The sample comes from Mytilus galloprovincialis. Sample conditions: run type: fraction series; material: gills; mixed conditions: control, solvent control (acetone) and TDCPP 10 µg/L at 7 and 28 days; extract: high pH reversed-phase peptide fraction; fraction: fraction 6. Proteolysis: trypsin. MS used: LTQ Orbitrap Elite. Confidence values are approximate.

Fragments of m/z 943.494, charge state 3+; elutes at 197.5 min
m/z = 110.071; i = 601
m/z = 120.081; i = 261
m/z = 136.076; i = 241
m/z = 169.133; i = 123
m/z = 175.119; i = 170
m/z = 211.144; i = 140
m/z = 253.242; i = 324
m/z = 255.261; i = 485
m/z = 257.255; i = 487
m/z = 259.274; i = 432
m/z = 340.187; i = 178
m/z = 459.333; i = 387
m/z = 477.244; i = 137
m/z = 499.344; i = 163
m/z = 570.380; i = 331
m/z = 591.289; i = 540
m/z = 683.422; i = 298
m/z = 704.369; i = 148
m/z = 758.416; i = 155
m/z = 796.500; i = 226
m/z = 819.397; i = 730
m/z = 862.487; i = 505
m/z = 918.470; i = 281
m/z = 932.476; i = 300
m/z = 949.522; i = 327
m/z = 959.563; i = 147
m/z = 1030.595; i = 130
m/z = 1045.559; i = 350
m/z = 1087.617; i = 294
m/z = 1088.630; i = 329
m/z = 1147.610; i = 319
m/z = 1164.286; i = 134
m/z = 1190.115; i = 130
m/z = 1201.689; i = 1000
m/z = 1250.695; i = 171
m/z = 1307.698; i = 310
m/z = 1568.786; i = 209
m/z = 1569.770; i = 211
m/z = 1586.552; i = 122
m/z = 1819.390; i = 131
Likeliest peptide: [TMT6plex]-IGVAYESPTIC[Carbamidomethyl]TGYGAYIANPLLR
Estimated confidence: highly likely
Modifications: a TMT 6/10/11-plex tag on the N-terminus and carbamidomethylation on C11 | Formula: C126[13C]4H203N30[15N]O37S | Calculated mass: 2827.4781 Da | Observed mass: 2827.460 Da | Order not shown by the fragments: I1-V3, Y5-E6, P8-T9, C11-T12, A19-L23
Fragment matches: 862.487 b_6; 570.380 b_4; 1088.630 y_10 iso1; 949.522 b_7; 1147.610 b_9; 1307.698 y_12; 683.422 y_6; 1087.617 y_10; 136.076 immonium Y; 796.500 y_7; 1568.786 y_14; 1250.695 y_11; 175.119 y_1; 499.344 b_3; 959.563 y_8; 1030.595 y_9